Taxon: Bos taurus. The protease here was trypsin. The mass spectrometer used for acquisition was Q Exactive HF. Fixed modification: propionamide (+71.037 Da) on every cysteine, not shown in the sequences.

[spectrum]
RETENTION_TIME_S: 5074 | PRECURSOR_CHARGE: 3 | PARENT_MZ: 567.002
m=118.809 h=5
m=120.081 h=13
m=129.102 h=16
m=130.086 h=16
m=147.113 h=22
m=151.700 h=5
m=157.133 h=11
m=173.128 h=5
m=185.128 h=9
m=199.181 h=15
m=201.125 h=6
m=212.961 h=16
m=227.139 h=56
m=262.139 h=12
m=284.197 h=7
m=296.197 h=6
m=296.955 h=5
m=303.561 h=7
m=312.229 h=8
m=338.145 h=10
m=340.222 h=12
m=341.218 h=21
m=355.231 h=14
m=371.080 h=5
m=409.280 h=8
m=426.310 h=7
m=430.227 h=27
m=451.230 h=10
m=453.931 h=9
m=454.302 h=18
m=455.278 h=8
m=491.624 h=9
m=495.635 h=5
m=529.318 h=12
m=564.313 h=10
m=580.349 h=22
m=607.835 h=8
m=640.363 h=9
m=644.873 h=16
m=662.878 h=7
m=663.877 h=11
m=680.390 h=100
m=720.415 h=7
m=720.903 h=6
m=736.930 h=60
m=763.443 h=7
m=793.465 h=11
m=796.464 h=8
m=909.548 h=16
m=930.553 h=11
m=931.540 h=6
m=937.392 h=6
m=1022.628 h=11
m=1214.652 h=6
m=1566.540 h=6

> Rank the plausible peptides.
  [+42.0106]-ALLAEHLLRPLPADK (confident, 99%)

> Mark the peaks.
y1-H2O: 129.102
y1-NH3: 130.086
y1: 147.113
int LA-CO: 157.133
int LA: 185.128
b2: 227.139
y2: 262.139
a3: 312.229
int AEH: 338.145
b3: 340.222
y4: 430.227
int LAEH: 451.230
y12^3+: 453.931
y8^2+: 455.278
y13^3+: 491.624
y14^3+: 529.318
y10^2+: 580.349
y6: 640.363
y11^2+: 644.873
y12^2+: 680.390
y13^2+: 736.930
y14^2+: 793.465
y7: 796.464
y8: 909.548
y9: 1022.628